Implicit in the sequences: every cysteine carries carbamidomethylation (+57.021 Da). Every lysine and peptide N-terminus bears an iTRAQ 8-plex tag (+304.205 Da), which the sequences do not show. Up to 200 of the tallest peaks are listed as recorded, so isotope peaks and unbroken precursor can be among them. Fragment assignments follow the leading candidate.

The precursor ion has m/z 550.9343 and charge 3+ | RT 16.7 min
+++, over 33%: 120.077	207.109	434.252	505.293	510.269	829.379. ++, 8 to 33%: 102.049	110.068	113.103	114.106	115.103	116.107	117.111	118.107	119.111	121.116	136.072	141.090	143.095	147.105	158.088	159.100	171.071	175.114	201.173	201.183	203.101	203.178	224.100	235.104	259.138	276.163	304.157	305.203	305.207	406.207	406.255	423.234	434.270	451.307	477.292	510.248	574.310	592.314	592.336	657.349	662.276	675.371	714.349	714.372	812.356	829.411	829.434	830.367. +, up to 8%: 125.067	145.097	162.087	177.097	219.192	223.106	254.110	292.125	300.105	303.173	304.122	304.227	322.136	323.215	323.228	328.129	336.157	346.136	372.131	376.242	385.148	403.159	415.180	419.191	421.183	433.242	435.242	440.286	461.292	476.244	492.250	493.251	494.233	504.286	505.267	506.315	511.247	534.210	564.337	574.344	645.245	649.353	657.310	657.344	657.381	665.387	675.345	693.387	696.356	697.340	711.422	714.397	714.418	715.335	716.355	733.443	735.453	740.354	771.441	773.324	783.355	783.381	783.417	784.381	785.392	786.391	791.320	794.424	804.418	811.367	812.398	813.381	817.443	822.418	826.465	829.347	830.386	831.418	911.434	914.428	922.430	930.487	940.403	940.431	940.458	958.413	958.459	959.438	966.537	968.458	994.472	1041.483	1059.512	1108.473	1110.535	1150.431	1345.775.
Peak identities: 113.103 -> tag reporter, 114.106 -> tag reporter, 115.103 -> tag reporter, 116.107 -> tag reporter, 117.111 -> tag reporter, 118.107 -> tag reporter, 119.111 -> tag reporter, 121.116 -> tag reporter, 259.138 -> y2-NH3, 276.163 -> y2, 292.125 -> int. GFS, 406.207 -> y3-NH3, 406.255 -> a1, 423.234 -> y3, 434.252 -> b1, 477.292 -> a2, 492.250 -> y4-H2O, 505.293 -> b2, 510.269 -> y4, 564.337 -> a3, 574.310 -> b3-H2O, 592.314 -> b3, 657.344 -> y5, 675.371 -> b4-H2O, 696.356 -> y6-H2O, 697.340 -> y6-NH3, 714.349 -> y6, 811.367 -> y7-H2O, 812.356 -> y7-NH3, 822.418 -> b5, 829.379 -> y7, 940.403 -> y8-H2O, 958.413 -> y8, 994.472 -> b7
Ranking: {"EASTEN(deam)GFSFTR": "99%"}
Elemental formula: C64[13C]7H107N18[15N]O26 | Matched intensity: 42% | Cleavages seen: 10 of 11 | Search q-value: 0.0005 | Measured neutral mass: 1649.781 Da | Residues whose order the peaks leave open: T11-R12

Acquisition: The sample originates from Arachis hypogaea. Conditions of this sample: run type: fraction series; material: shell; extract: high-pH reversed-phase peptide fraction; itraq channels: mixed treatment conditions. Cleaved with trypsin. The experiment used TripleTOF 5600 as its mass spectrometer.